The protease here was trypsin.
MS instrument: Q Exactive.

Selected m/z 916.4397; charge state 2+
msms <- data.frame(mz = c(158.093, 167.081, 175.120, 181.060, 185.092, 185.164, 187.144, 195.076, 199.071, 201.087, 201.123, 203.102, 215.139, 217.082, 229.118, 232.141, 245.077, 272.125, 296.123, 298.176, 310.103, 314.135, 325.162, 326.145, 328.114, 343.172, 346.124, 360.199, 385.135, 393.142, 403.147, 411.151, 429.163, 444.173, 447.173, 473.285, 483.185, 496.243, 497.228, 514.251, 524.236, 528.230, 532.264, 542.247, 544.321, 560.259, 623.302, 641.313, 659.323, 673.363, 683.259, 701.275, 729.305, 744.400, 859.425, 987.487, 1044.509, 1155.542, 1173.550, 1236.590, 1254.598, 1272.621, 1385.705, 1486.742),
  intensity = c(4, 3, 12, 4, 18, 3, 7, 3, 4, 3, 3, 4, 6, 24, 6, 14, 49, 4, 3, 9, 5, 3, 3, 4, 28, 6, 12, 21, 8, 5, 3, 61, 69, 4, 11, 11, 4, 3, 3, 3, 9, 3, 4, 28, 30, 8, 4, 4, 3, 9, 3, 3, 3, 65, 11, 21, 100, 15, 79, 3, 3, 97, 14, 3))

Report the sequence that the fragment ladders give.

Since the precursor at m/z 916.4397 has charge 2+, its neutral mass is 1830.865 Da.

y ladder, read from the C-terminal end, beginning with water plus a proton (19.018):
y1 175.120: +156.102 = R
y2 232.141: +57.021 = G
y3 360.199: +128.058 = Q
y4 473.285: +113.086 = L/I
y5 544.321: +71.036 = A
y6 673.363: +129.042 = E
y7 744.400: +71.037 = A
y8 859.425: +115.025 = D
y(n) 987.487: +128.062 = possibly Q, or A + G
y(n) 1044.509: +57.022 = G
y(n) 1173.550: +129.041 = E
y(n) 1272.621: +99.071 = V
y(n) 1385.705: +113.084 = L/I
y(n) 1486.742: +101.037 = T
The last y ion falls 345.13 short of MH+, which corresponds to an unassigned stretch

Stepping through the b ions from the N-terminus, beginning from a proton (1.007):
b2 245.077: +244.070 = possibly D + E, or M(+15.99) + P
b3 346.124: +101.047 = T
b4 447.173: +101.049 = T
b5 560.259: +113.086 = L/I
b6 659.323: +99.064 = V

These singly charged ions give only part of the sequence: [244.070 Da]TTLVEG[128.062 Da]DAEALQGR. Mass does not tell L from I, so L stands for either.

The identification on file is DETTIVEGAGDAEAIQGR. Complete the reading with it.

244.070 = DE (calculated 244.070)
128.062 = AG (calculated 128.059)
The peptide's calculated mass is 1830.860 Da.

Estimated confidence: secure
Peak assignments: 175.120: y1, 232.141: y2, 360.199: y3, 473.285: y4, 544.321: y5, 673.363: y6, 744.400: y7, 859.425: y8, 987.487: y10, 1044.509: y11, 1173.550: y12, 1272.621: y13, 1385.705: y14, 1486.742: y15, 245.077: b2, 346.124: b3, 447.173: b4, 560.259: b5, 659.323: b6, 158.093: y1-NH3, 343.172: y3-NH3, 1155.542: y12-H2O, 1254.598: y13-H2O, 328.114: b3-H2O, 429.163: b4-H2O, 542.247: b5-H2O, 641.313: b6-H2O, 217.082: a2, 532.264: a5, 185.092: internal-TT-H2O, 187.144: internal-TI-CO, 201.087: internal-AE, 201.123: internal-VE-CO, 203.102: internal-TT, 215.139: internal-TI, 229.118: internal-VE, 272.125: internal-AEA